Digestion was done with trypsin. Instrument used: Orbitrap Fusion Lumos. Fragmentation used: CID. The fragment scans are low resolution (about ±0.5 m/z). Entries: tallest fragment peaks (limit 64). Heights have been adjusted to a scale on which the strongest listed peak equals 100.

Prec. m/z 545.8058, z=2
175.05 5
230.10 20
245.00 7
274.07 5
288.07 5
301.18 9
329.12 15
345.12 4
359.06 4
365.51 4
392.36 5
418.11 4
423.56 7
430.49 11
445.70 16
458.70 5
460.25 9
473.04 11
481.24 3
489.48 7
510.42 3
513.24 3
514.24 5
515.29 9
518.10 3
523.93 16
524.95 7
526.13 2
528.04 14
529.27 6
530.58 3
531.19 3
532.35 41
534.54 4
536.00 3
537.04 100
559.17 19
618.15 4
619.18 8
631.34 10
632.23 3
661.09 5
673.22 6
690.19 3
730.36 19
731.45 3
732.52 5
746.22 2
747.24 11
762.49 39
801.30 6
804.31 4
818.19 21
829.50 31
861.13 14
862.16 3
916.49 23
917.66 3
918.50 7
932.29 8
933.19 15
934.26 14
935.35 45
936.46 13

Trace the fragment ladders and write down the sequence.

With m/z 545.8058 and charge 2+, the precursor has a neutral mass of 1089.597 Da.

y series read C-terminus first; origin at water plus a proton (19.018):
y1 175.05: +156.03 = R
y? 418.11: +243.06 = a gap (could be D + Q, or E + N, or G + W, or R + S, in either order)
y? 532.35: +114.24 = N
y? 762.49: +230.14 = a gap (could be D + D, or E + T, or M + V, in either order)
From the last y ion to the intact peptide (MH+): 328.11 = V with the terminal +229.16

Beginning at a proton (1.007), read the b ions from the N-terminus:
b1 329.12: +328.11 = V with the terminal +229.16
b2 430.49: +101.37 = T
b3 559.17: +128.68 = E
b5 730.36: +171.19 = a gap (could be G + N, in either order)
b6 829.50: +99.14 = V
b7 916.49: +86.99 = S
What remains between the final b ion and the whole peptide (MH+, less water)? 156.10 = R

Between the cleavages of b 730.36 and y 418.11, by the precursor mass: 56.86 = G

Peptide: [TMT6plex]-VTENGVSR | calculated mass: 1089.598 Da.

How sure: 99%
Identified fragments: 175.05: y1, 301.18: a1, 329.12: b1, 418.11: y4, 430.49: b2, 514.24: y5-H2O, 515.29: y5-NH3, 532.35: y5, 537.04: precursor-H2O++, 559.17: b3, 730.36: b5, 731.45: b5 isotope, 762.49: y7, 829.50: b6, 916.49: b7, 917.66: b7 isotope